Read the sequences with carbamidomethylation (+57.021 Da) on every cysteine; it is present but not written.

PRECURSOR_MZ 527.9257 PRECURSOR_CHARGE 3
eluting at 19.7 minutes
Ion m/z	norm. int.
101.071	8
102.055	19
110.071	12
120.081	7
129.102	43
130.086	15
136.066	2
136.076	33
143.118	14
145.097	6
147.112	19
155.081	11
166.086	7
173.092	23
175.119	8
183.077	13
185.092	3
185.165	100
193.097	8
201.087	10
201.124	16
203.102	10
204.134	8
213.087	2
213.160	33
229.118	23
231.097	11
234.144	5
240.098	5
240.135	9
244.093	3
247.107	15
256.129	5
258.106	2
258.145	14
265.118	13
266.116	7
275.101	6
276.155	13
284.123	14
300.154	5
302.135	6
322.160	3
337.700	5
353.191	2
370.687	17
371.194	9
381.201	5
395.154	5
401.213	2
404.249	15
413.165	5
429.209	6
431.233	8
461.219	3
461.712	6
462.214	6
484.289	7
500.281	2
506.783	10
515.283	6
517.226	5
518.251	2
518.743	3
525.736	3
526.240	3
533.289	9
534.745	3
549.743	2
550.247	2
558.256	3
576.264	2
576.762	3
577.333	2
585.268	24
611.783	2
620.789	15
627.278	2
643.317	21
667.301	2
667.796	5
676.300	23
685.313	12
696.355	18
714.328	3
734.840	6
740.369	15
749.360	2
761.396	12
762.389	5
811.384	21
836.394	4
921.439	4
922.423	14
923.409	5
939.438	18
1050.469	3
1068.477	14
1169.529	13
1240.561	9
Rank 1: IVEATEQDYEKEK
Assignment confidence: 99%
Mods: none; Calculated mass: 1580.7570 Da
Identified fragments: 101.071: Imm-Q, 102.055: Imm-E, 129.102: y1-H2O, 130.086: y1-NH3, 136.076: Imm-Y, 145.097: internal AT-CO, 147.112: y1, 155.081: internal AT-H2O, 173.092: internal AT, 183.077: internal EA-H2O, 185.165: a2, 201.087: internal EA, 201.124: internal VE-CO, 203.102: internal TE-CO, 213.087: internal TE-H2O, 213.160: b2, 229.118: internal VE, 231.097: internal TE, 240.098: internal EQ-H2O, 244.093: internal QD, 258.106: internal EQ, 258.145: y2-H2O, 276.155: y2, 284.123: internal EAT-H2O, 300.154: internal VEA, 302.135: internal EAT, 404.249: y3, 461.219: y7-H2O^2, 461.712: y7-NH3^2, 462.214: y7-NH3^2 iso1, 515.283: y4-H2O, 525.736: y8-H2O^2, 526.240: y8-H2O^2 iso1, 533.289: y4, 534.745: y8^2, 550.247: internal YEKE, 576.264: y9-H2O^2, 576.762: y9-NH3^2, 585.268: y9^2, 611.783: y10-H2O^2, 620.789: y10^2, 676.300: y11-H2O^2, 685.313: y11^2, 696.355: y5, 734.840: y12^2, 811.384: y6, 921.439: y7-H2O, 922.423: y7-NH3, 939.438: y7, 1050.469: y8-H2O, 1068.477: y8, 1169.529: y9, 1240.561: y10

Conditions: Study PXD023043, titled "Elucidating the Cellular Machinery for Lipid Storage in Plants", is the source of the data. The specimen is from Nicotiana benthamiana. The sample: material: leaf GFP affinity capture eluate; extract: GFP-Trap pull-down, in-gel trypsin digest. Digestion enzyme: trypsin. Data were collected on Q Exactive.